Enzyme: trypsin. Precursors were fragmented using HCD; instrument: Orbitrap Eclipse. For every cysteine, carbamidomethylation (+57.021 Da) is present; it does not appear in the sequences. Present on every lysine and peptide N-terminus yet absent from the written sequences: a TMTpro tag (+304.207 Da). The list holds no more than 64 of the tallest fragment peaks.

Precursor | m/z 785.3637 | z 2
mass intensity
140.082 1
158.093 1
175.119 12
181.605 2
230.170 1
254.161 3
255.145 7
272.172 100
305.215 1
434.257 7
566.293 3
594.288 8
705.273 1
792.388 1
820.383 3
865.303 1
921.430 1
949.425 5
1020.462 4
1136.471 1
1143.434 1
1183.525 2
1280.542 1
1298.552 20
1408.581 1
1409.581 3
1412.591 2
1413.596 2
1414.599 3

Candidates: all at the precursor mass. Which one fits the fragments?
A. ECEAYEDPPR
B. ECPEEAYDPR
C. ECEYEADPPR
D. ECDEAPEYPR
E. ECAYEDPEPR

Select B (ECPEEAYDPR). Matched b and y fragment ions: 6 for A, 10 for B, 6 for C, 6 for D and 6 for E.

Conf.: 0.99
Peak labels:
y1-NH3+ 158.093
y1+ 175.119
y2-H2O+ 254.161
y2-NH3+ 255.145
y2+ 272.172
intact tag 305.215
b1+ 434.257
a2+ 566.293
b2+ 594.288
internal PEEAYD 705.273
a4+ 792.388
b4+ 820.383
a5+ 921.430
b5+ 949.425
b6+ 1020.462
y9+ 1136.471
b7+ 1183.525
b8-H2O+ 1280.542
b8+ 1298.552